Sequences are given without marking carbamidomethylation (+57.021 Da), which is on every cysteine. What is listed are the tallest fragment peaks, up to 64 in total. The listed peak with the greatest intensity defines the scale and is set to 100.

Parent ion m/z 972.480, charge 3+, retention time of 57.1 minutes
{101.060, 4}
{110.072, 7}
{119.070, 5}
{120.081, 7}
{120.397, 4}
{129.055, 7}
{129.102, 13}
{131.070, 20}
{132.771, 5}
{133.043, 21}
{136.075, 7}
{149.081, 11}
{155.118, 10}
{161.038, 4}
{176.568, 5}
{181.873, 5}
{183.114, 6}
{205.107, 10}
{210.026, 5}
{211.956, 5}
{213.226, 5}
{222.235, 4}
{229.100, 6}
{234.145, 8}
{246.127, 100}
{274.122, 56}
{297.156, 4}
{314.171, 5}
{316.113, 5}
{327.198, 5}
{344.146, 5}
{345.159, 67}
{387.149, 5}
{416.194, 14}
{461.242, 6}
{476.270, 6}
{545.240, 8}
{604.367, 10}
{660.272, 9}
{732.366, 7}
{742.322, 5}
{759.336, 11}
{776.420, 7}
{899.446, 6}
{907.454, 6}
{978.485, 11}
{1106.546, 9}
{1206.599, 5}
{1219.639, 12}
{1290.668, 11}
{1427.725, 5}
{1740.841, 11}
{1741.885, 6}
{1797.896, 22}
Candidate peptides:
  CLAAEDVVFIGPDTHAIQAMGDKIESK 0.99
Modified residues: only the fixed ones
Elemental formula: C126H203N33O42S2
Monoisotopic mass: 2914.4205 Da
Explained intensity: 74%
Backbone bonds with an ion: 18 of 26
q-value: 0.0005
Observed mass: 2914.418 Da
Identified fragments:
mz,ion
234.145,y2
476.270,y4
604.367,y5
776.420,y7
907.454,y8
978.485,y9
1106.546,y10
1219.639,y11
1290.668,y12
1427.725,y13
1740.841,y16
1797.896,y17
899.446,y17^2+
274.122,b2
345.159,b3
416.194,b4
545.240,b5
660.272,b6
759.336,b7
129.102,y1-H2O
133.043,a1
246.127,a2
314.171,internal DVV
316.113,internal AED
344.146,internal EDV
387.149,internal AAED
461.242,internal DVVF
110.072,immonium H
120.081,immonium F

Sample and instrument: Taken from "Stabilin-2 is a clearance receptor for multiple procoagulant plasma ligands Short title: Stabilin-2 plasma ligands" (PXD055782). Sample species: Homo sapiens. The sample: material: cultured cells incubated with human plasma; treatment: human plasma and biotin (TurboID proximity labeling); extract: streptavidin pull-down of biotinylated proteins. The digest was prepared with trypsin. Instrument and fragmentation method: Q Exactive, HCD.